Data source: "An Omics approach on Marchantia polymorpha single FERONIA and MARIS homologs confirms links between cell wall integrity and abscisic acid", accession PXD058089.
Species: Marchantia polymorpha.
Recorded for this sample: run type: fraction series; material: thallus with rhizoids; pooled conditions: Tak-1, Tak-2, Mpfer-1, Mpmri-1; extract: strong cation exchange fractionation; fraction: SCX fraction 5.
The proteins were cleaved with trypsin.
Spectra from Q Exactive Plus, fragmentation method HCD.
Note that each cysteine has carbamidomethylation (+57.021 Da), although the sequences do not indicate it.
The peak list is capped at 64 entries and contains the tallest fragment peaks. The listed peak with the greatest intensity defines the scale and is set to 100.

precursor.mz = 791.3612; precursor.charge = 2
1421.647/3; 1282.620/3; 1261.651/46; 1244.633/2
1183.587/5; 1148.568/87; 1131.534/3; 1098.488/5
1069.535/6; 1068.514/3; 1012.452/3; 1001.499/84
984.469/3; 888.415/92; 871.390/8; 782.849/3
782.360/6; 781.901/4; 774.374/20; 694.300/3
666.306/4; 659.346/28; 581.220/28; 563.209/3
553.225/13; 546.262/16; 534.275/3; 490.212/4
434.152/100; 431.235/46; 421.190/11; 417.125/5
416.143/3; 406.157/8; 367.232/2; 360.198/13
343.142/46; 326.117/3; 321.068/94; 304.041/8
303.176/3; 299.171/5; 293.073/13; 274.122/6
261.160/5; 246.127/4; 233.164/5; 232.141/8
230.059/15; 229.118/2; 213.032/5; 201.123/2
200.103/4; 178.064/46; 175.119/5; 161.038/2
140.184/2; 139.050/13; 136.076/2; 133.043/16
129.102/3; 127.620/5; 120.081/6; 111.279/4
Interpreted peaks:
120.08  imm F
133.04  a1
175.12  y1
200.10  AGA internal
201.12  DL-CO internal
229.12  DL internal
232.14  y2
233.16  LF-CO internal
246.13  CL-CO internal
261.16  LF internal
274.12  CL internal
293.07  a2
303.18  y3
321.07  b2
360.20  y4
406.16  a3
416.14  b3-H2O
421.19  CLF internal
431.24  y5
434.15  b3
534.28  CLFI internal
546.26  y6
553.23  a4
563.21  b4-H2O
581.22  b4
659.35  y7
666.31  a5
694.30  b5
774.37  y8
782.36  p-H2O(2+)
782.85  p-NH3(2+)
871.39  y9-NH3
888.42  y9
984.47  y10-NH3
1001.50  y10
1131.53  y11-NH3
1148.57  y11
1244.63  y12-NH3
1261.65  y12
Candidate: CCLFINDLDAGAGR
Posterior probability: 0.99
PTMs: only the fixed ones; Chemical formula: C65H104N20O22S2; Precursor error: +0.2 ppm; Backbone bonds with an ion: 12 of 13; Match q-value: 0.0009